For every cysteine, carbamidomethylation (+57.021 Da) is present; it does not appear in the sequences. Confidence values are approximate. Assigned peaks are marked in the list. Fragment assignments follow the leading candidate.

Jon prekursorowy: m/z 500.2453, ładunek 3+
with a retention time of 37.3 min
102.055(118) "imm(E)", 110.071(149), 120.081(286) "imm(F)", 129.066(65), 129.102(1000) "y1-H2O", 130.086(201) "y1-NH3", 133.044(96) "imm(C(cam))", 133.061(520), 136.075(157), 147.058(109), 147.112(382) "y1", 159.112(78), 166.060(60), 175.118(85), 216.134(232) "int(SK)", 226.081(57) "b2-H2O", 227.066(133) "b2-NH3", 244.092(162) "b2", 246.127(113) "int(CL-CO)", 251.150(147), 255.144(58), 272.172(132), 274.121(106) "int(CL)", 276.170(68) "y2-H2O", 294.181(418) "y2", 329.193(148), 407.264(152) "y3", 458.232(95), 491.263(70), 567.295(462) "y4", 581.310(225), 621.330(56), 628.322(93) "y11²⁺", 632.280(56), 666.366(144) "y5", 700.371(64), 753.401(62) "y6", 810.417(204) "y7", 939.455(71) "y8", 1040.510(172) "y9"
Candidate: DQSKTEGSVCLFK, almost certain
Modifications: only the fixed ones | Formula: C63H103N17O23S | Mass error: +0.5 ppm | Cleavages seen: 10 of 12 | From protein: A-kinase anchor protein 4 (AKAP4, Q5JQC9) | Protein positions: 89-101 | Protein's organism: Homo sapiens | Stretches of unproven order: D1-Q2, S3-K4

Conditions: The sample derives from Homo sapiens. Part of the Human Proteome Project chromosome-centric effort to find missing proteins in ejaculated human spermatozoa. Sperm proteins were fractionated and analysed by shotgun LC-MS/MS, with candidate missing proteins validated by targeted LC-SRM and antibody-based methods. Sample details: material: ejaculated spermatozoa. The digest was prepared with trypsin. The fragmentation method was HCD.